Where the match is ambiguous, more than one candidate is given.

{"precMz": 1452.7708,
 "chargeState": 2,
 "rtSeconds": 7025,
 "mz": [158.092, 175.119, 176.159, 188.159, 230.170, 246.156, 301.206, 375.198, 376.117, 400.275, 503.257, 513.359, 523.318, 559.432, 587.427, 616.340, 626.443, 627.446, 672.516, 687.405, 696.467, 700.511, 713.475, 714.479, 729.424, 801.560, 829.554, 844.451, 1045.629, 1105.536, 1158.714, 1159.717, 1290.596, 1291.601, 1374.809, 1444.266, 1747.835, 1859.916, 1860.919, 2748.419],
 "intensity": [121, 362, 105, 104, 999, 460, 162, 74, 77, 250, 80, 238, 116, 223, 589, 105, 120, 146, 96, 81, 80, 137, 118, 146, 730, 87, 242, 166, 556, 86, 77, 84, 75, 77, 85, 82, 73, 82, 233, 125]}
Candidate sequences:
- [+229.1629]-K[+229.1629]LETDISQLQGEMEDILQEAR, 0.99
Modified residues: a TMT 6/10/11-plex tag on the N-terminus and a TMT 6/10/11-plex tag on K1 | Formula: C118[13C]8H212N30[15N]2O43S | Precursor mass error: -1.6 ppm | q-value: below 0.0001
Assigned peaks: 175.119 (y1), 246.156 (y2), 375.198 (y3), 503.257 (y4), 616.340 (y5), 729.424 (y6), 844.451 (y7), 1290.596 (y11), 1859.916 (y16), 587.427 (b1), 700.511 (b2), 829.554 (b3), 1045.629 (b5), 1158.714 (b6), 158.092 (y1-NH3), 559.432 (a1), 672.516 (a2), 801.560 (a3), 1444.266 (parent-NH3^2+), 376.117 (int. MED), 230.170 (tag ion), 1159.717 (b6 isotope), 1291.601 (y11 isotope)

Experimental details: The sample was prepared from Equus caballus. The sample: strain: Thoroughbred; material: gluteus medius muscle; mixed groups: 5 RER-susceptible and 5 control horses in one TMT11 multiplex. Digestion of the proteins employed trypsin. The experiment used Q Exactive HF as its mass spectrometer.